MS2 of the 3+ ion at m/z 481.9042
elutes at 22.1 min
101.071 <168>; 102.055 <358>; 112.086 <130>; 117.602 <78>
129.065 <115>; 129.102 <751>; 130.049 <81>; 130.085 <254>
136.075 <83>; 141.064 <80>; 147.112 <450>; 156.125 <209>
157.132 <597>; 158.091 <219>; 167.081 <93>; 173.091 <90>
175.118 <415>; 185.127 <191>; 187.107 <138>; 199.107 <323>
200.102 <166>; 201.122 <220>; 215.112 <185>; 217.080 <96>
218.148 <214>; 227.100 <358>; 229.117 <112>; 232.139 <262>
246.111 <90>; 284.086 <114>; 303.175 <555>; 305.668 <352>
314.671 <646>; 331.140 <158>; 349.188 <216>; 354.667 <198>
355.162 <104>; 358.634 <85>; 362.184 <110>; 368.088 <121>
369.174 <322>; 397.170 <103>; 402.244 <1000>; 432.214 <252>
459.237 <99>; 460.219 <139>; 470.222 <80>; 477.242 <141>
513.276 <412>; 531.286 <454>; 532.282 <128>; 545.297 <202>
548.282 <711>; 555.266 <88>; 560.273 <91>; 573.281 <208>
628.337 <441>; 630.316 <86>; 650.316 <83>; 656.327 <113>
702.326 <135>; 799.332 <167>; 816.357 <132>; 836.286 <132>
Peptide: KLN[Deamidated]TDENPEVAGR
Certainty: highly likely
PTMs: deamidation on N3; Formula: C59H98N18O24; Calculated mass: 1442.7001 Da; Precursor error: -6.5 ppm; Cleavages seen: 8 of 12; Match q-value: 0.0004; From protein: Thioredoxin (trxA, A0A0K2GBA9); Location: 75-87; Residues the ladder does not order: K1-D5
Matched peaks: 102.055 [immonium E]; 112.086 [immonium R-NH3]; 158.091 [y1-NH3]; 175.118 [y1]; 215.112 [y2-NH3]; 232.139 [y2]; 303.175 [y3]; 305.668 [y6-H2O 2+]; 314.671 [y6 2+]; 402.244 [y4]; 513.276 [y5-H2O]; 531.286 [y5]; 555.266 [b5-H2O]; 573.281 [b5]; 628.337 [y6]; 702.326 [b6]; 799.332 [b7-NH3]; 816.357 [b7]

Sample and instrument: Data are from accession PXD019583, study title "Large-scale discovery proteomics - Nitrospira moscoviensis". The sample under study is from Nitrospira moscoviensis. The sample: run type: fraction series; strain: M-1; genome: NZ_CP011801.1; material: cells; medium: NOB mineral salts medium with nitrite; setting: membrane bioreactor, steady state; extract: soluble protein fraction, high pH reversed-phase fractionated; fraction: high pH fraction 1. The proteins had been digested by trypsin. Data were collected on Q Exactive.